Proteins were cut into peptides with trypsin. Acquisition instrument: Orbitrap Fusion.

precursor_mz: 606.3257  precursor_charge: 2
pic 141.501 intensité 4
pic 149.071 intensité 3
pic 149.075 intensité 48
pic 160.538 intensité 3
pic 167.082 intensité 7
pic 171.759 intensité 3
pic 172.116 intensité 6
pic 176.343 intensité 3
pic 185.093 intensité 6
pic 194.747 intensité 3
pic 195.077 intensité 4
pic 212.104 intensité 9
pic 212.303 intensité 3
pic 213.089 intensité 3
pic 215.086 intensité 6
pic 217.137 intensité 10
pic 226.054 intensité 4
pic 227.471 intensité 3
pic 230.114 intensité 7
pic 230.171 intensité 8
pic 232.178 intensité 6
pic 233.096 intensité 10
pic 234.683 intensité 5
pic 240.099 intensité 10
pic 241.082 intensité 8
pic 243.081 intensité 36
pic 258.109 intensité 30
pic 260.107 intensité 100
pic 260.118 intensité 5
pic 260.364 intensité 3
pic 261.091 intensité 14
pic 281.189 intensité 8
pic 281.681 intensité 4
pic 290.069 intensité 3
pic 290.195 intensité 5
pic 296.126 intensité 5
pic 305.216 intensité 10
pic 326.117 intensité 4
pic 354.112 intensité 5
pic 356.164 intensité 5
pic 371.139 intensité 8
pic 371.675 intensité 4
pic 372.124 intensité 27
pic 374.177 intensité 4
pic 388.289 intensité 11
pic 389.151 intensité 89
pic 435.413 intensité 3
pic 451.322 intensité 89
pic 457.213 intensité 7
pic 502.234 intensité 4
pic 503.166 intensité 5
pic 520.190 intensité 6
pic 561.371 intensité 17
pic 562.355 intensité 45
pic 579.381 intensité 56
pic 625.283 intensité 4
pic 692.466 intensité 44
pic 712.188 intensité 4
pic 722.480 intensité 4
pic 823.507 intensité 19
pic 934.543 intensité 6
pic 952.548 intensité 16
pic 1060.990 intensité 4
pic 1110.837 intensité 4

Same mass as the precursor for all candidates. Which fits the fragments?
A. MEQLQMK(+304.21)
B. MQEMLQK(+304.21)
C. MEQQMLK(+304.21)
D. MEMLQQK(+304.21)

The answer is MQEMLQK(+304.21), option B.

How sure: 0.99
Labelled peaks: int(QE-CO) 230.11, int(EM-CO) 233.10, int(QE-H2O) 240.10, b(2)-NH3 243.08, int(QE) 258.11, b(2) 260.11, int(EM) 261.09, whole tag 305.22, int(EML-H2O) 356.16, b(3)-H2O 371.14, b(3)-NH3 372.12, int(EML) 374.18, b(3) 389.15, y(1) 451.32, int(QEML) 502.23, b(4)-NH3 503.17, b(4) 520.19, y(2)-H2O 561.37, y(2)-NH3 562.36, y(2) 579.38, y(3) 692.47, y(4) 823.51, y(5)-H2O 934.54, y(5) 952.55